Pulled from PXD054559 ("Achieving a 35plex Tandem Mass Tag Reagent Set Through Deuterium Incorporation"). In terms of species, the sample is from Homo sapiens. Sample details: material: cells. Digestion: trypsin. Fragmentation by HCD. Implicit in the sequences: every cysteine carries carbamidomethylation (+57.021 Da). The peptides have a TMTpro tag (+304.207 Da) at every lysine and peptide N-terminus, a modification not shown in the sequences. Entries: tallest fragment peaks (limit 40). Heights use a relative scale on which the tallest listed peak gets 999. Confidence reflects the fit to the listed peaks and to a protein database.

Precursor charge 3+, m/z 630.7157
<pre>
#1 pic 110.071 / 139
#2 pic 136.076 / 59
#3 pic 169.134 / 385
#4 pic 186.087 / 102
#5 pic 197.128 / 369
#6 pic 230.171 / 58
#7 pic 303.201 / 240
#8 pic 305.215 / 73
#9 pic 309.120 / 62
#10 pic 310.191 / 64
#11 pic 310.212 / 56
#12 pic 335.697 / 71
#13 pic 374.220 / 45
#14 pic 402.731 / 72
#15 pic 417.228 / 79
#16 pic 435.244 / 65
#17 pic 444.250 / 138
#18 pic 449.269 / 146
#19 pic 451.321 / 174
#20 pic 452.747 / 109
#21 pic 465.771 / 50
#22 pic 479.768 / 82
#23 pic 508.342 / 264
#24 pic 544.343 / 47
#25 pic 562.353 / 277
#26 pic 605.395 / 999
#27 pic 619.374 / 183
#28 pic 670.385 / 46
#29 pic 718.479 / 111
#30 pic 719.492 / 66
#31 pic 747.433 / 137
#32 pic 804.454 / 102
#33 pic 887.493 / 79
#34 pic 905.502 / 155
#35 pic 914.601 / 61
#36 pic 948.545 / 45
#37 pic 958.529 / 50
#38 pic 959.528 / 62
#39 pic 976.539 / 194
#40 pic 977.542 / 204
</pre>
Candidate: GSLGQGTAPVLPGK
Confidence in the match: almost certain
Elemental formula: C72[13C]14H146N18[15N]4O24
Calculated monoisotopic mass: 1889.1231 Da
Intensity explained: 78%
Cleavages seen: 11 of 13
From protein: Treacle protein (TCOF1, Q13428)
Protein positions: 733-746
Fragment annotation: 169.13 int. PV-CO, 186.09 int. GQ, 197.13 int. PV, 303.20 y3²⁺, 305.22 cleaved tag, 310.21 int. PVL, 449.27 b2, 451.32 y1, 508.34 y2, 544.34 b3-H2O, 562.35 b3, 605.40 y3, 619.37 b4, 718.48 y4, 747.43 b5, 804.45 b6, 887.49 b7-H2O, 905.50 b7, 914.60 y6, 948.55 a8, 958.53 b8-H2O, 976.54 b8, 977.54 b8 13C